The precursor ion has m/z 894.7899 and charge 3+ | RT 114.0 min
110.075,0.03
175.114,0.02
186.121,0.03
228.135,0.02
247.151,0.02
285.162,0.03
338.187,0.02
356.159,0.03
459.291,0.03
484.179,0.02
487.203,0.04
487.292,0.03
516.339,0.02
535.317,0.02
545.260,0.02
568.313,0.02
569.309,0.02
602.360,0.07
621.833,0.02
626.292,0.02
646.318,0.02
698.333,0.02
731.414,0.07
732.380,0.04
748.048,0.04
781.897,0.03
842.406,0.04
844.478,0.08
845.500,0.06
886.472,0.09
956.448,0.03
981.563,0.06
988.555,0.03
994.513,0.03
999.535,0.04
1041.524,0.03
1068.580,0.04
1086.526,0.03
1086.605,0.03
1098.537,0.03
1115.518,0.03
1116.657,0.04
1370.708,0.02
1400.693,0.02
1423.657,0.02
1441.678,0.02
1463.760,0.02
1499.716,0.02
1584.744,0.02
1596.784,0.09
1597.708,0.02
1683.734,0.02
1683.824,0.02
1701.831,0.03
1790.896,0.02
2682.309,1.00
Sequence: KGSTLGNIDLSPEEMEHLESVLQR [0.90]
PTMs: none; Molecular formula: C113H188N32O41S; Calculated monoisotopic mass: 2681.3330 Da; Precursor error: +5.5 ppm; Explained intensity: 29%; Cleavages seen: 11 of 23; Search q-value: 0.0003; Protein's organism: Fasciola hepatica
Identified fragments: b2 = 186.121, a5 = 459.291, b5 = 487.292, y5 = 602.360, y6 = 731.414, y14^2+ = 842.406, y7 = 844.478, b9 = 886.472, y16^2+ = 956.448, y8 = 981.563, b10 = 999.535, b11-H2O = 1068.580, y19^2+ = 1098.537, y12 = 1499.716, y13 = 1596.784, y14 = 1683.824, b16 = 1701.831

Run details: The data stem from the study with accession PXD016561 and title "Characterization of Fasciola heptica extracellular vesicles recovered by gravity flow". The sample material stems from Fasciola hepatica. The study characterises the protein cargo of extracellular vesicles released in vitro by adult Fasciola hepatica and isolated by a gravity flow dialysis method, comparing it with vesicles from differential centrifugation, and tests their immunomodulatory effects on murine dendritic cells. The deposited data are a shotgun proteomics identification of the gravity-flow vesicles. Conditions of this sample: material: extracellular vesicles from excretory-secretory products; time: adult stage, 5 h culture; extract: gravity flow dialysis isolation. Proteolysis: trypsin.